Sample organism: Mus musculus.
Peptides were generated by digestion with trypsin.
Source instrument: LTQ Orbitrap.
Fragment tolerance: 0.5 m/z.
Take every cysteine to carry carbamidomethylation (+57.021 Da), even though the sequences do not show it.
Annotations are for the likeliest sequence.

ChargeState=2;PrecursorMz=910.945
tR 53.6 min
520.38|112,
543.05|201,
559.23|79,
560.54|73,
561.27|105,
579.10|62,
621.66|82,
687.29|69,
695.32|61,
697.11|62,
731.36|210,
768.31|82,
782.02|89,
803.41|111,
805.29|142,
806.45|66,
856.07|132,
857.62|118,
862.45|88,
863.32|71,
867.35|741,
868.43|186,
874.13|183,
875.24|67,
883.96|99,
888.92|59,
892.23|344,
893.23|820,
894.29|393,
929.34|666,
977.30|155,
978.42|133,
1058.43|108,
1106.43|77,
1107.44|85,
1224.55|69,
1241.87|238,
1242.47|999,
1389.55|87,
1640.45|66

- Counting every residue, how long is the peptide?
  16 residues.

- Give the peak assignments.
  y4 at 520.38; y6 +PN at 731.36; y8 +PT at 929.34; y9 +E at 1058.43; y11 +PS at 1242.47; y11^2 at 621.66; y12 +F at 1389.55; y12^2 at 695.32; b5 at 579.10; b8 +PSE at 892.23; y11-H2O at 1224.55

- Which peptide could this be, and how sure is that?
  EQSSFPSEPTPNPELR[Label:13C(6)]
Confidence in the match: near certain, 99%

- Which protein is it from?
  Cdc42 effector protein 1 (Cdc42ep1, Q91W92), residues 188 to 203.

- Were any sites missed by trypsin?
  There are none.

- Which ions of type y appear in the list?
  y4, y6, y8, y9, y11 and y12.

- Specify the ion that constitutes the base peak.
  The peak at m/z 1242.47 is y11: the last 11 residues (PSEPTPNPELR), charge 1+.